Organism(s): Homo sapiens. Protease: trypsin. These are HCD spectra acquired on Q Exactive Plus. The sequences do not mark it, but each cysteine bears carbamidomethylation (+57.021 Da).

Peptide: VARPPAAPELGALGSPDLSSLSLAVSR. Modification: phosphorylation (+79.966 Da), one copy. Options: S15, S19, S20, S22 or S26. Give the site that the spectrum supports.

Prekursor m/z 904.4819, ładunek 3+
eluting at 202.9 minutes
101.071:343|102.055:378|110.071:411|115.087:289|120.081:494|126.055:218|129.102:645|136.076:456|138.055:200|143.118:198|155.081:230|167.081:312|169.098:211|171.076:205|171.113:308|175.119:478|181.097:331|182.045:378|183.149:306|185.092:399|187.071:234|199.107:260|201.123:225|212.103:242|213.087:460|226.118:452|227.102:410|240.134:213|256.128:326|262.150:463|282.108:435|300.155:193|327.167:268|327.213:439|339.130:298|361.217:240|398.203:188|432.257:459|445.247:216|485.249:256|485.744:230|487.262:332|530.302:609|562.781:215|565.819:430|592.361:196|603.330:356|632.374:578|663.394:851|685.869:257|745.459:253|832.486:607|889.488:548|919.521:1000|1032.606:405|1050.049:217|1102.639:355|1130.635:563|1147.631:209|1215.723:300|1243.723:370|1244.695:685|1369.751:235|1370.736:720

Fits S15, not S19: y9 at 919.521, y10 at 1032.606 and y12 at 1244.695. The observation of y8 at 832.486, y9 at 919.521 and y12 at 1244.695 is consistent with S15 and inconsistent with S20. There is a fit between y8 at 832.486, y9 at 919.521 and y12 at 1244.695 and S15, and none between y8 at 832.486, y9 at 919.521 and y12 at 1244.695 and S22. Site = S15; peptide = VARPPAAPELGALGS[Phospho]PDLSSLSLAVSR.

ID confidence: highly likely, 90%
Fragment assignments:
* 175.119 = y1
* 262.150 = y2
* 361.217 = y3
* 432.257 = y4
* 632.374 = y6
* 745.459 = y7
* 832.486 = y8
* 919.521 = y9
* 1032.606 = y10
* 1147.631 = y11
* 1244.695 = y12
* 171.113 = b2
* 327.213 = b3
* 592.361 = b6
* 663.394 = b7
* 889.488 = b9
* 445.247 = b9++
* 530.302 = b11++
* 1130.635 = b12
* 565.819 = b12++
* 1243.723 = b13
* 1370.736 = y14-H3PO4
* 685.869 = y14-H3PO4++
* 1369.751 = b15-H3PO4
* 143.118 = a2
* 1102.639 = a12
* 1215.723 = a13
* 169.098 = internal-PA
* 185.092 = internal-PD-CO
* 199.107 = internal-PE-CO
* 201.123 = internal-LS
* 213.087 = internal-PD
* 227.102 = internal-PE
* 240.134 = internal-PAA
* 300.155 = internal-ELG
* 102.055 = immonium E